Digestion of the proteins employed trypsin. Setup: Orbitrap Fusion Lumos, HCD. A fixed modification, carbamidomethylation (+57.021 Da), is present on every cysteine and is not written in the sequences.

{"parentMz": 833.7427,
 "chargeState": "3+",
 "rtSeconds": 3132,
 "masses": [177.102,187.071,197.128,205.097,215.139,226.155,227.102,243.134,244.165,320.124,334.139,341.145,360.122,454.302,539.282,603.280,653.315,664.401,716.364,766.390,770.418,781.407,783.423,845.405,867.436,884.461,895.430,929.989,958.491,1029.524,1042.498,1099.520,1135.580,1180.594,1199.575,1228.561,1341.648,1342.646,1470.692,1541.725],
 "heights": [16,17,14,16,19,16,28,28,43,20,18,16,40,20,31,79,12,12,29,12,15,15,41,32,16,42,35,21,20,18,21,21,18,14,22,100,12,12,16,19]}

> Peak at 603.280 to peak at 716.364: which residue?
The step is 113.084; leucine or isoleucine (L/I) has residue mass 113.084 and matches it.

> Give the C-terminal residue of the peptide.
Residue: lysine (K).

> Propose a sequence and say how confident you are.
IREYFGEFGEIEAIELPM[+15.9949]DPK
Match confidence: 0.99

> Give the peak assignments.
* 177.102 = int FG-CO
* 187.071 = int GE
* 205.097 = int FG
* 215.139 = int EI-CO
* 226.155 = y2-H2O+
* 243.134 = int EI
* 244.165 = y2+
* 334.139 = int FGE
* 360.122 = int PM[+15.9949]D
* 539.282 = y5-CH4SO+
* 603.280 = y5+
* 716.364 = y6+
* 766.390 = b6+
* 781.407 = y7-CH4SO+
* 845.405 = y7+
* 867.436 = a7+
* 895.430 = b7+
* 958.491 = y8+
* 1029.524 = y9+
* 1042.498 = b8+
* 1099.520 = b9+
* 1228.561 = b10+
* 1341.648 = b11+
* 1342.646 = b11+ isotope
* 1470.692 = b12+
* 1541.725 = b13+